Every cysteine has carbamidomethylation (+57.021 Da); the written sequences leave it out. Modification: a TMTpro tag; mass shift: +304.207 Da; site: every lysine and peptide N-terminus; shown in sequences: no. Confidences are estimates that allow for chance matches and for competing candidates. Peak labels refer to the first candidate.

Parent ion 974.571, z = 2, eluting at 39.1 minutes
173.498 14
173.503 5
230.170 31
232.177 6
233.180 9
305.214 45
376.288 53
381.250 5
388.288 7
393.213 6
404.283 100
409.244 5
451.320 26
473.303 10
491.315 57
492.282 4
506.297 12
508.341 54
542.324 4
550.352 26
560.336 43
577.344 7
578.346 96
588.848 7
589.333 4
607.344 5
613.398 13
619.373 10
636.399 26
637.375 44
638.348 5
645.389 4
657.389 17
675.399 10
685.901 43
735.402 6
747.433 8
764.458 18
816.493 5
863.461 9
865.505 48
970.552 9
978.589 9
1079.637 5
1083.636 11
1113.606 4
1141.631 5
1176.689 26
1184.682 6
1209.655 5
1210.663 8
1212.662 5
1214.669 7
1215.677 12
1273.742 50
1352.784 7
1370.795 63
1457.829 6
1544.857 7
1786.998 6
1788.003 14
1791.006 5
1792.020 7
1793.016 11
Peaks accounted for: y1 (451.32) | y2 (508.34) | y3 (636.40) | y4 (764.46) | y5 (865.51) | y6 (978.59) | y7 (1079.64) | y8 (1176.69) | y8++ (588.85) | y9 (1273.74) | y9++ (637.38) | y10 (1370.80) | y10++ (685.90) | y11 (1457.83) | y12 (1544.86) | b1 (404.28) | b2 (491.32) | b3 (578.35) | b4 (675.40) | b7 (970.55) | b8 (1083.64) | b9 (1184.68) | y3-NH3 (619.37) | y4-NH3 (747.43) | y10-H2O (1352.78) | b2-H2O (473.30) | b3-H2O (560.34) | b4-H2O (657.39) | a1 (376.29) | a3 (550.35) | internal PPPT (393.21) | internal PPTI (409.24) | internal PPPTI (506.30) | internal PPPTIT (607.34) | internal PPTITQ (638.35) | cleaved tag (305.21)
Sequence: VSSPPPTITQQGK (confidence 0.99)
Chemical formula: C74[13C]14H148N18[15N]4O26
Theoretical neutral mass: 1947.1286 Da
Neutral mass: 1947.127 Da
Order taken from the database: none

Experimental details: Sample from Rattus norvegicus. Recorded for this sample: material: whole brain. Digestion enzyme: trypsin. The instrument was Orbitrap Fusion, and the fragmentation method was HCD.